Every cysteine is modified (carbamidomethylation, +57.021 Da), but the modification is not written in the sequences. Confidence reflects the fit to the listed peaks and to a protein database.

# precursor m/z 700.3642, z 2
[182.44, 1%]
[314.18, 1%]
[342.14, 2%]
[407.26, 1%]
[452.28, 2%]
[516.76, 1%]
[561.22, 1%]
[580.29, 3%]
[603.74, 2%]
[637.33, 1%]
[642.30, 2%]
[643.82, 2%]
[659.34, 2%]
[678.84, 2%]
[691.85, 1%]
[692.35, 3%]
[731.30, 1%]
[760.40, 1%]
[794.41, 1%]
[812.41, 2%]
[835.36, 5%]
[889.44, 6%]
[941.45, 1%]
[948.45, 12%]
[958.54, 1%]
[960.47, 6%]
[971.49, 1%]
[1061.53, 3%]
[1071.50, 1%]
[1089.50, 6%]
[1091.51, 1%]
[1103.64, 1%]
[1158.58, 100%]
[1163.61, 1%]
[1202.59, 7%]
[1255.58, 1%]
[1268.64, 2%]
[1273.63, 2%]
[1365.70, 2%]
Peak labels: 835.36 -> y7, 948.45 -> y8 +L, 1061.53 -> y9 +L, 1158.58 -> y10 +P, 643.82 -> y11(2+) +Q, 452.28 -> b4, 691.85 -> prec-NH3(2+)
What it could be:
* LQPLLEETEEAK | fairly high
Modifications: none
Formula: C61H102N14O23
Theoretical neutral mass: 1398.7242 Da
Cleavages seen: 5 of 11
Precursor neutral mass: 1398.714 Da
Residues whose order the peaks leave open: E6-K12

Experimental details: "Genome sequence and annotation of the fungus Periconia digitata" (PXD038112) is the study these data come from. The biological source of the sample is Periconia digitata. Sample conditions: strain: Y3 (CNCM I-4278); material: mycelium. The sample was digested using trypsin. The experiment used timsTOF Pro as its mass spectrometer.